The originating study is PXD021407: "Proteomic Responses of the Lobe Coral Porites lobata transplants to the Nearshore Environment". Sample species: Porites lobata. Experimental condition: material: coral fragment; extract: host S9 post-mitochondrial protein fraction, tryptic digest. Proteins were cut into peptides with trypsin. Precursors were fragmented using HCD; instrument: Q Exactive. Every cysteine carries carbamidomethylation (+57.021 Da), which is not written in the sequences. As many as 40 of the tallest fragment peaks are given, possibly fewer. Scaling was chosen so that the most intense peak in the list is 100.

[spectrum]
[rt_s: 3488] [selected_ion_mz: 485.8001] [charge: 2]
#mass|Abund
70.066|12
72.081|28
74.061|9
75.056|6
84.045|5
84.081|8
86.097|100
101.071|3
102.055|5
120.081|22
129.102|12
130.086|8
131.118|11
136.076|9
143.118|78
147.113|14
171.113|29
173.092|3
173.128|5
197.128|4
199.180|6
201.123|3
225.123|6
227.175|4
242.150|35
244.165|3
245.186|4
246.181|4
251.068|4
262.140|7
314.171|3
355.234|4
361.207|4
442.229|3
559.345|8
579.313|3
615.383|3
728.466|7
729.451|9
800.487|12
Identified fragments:
72.081,V immonium
84.045,E-H2O immonium
84.081,K-NH3 immonium
86.097,L/I immonium
102.055,E immonium
129.102,y1-H2O
130.086,y1-NH3
143.118,a2
147.113,y1
171.113,b2
242.150,b3
246.181,y2
314.171,internal-IAE
355.234,internal-IAGI
559.345,y5
729.451,y7
800.487,y8
Top candidate: GIAGIAEIVK
Certainty: 0.95
Alternatives: none
Calculated mass: 969.5859 Da | Precursor error: -0.2 ppm | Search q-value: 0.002 | Source protein: Thymocyte nuclear protein 1 (PLOB_00002781, A0ABN8N8E2) | Residues: 109-118